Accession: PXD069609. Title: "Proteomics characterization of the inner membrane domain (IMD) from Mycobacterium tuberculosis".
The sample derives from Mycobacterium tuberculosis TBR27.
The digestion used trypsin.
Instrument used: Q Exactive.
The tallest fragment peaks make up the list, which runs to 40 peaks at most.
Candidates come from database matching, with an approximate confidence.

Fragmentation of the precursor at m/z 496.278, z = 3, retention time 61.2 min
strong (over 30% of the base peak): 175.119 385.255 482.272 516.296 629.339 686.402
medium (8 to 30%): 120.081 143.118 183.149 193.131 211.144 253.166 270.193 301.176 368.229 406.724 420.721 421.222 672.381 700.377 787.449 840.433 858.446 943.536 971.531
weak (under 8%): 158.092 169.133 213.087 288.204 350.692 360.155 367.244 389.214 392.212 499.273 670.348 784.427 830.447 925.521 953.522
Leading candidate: LRPDFATGLMPLR
Certainty: 0.99
Mods: none
Intensity explained: 91%
Backbone bonds with an ion: 11 of 12
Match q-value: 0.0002
Residues whose order the peaks leave open: L1-R2
Peak labels: 120.08 immonium F | 158.09 y_1-NH3 | 175.12 y_1 | 183.15 int PL-CO | 193.13 y_3²⁺ | 211.14 int PL | 213.09 int PD | 253.17 b_2-NH3 | 270.19 b_2 | 288.20 y_2 | 350.69 b_6²⁺ | 360.16 int PDF | 367.24 b_3 | 368.23 y_3-NH3 | 385.26 y_3 | 392.21 b_7-H2O²⁺ | 420.72 b_8-H2O²⁺ | 421.22 b_8-H2O²⁺ 13C | 482.27 b_4 | 499.27 y_4-NH3 | 516.30 y_4 | 629.34 b_5 | 672.38 a_6 | 686.40 y_6 | 700.38 b_6 | 787.45 y_7 | 830.45 a_8 | 840.43 b_8-H2O | 858.45 b_8 | 943.54 a_9 | 953.52 b_9-H2O | 971.53 b_9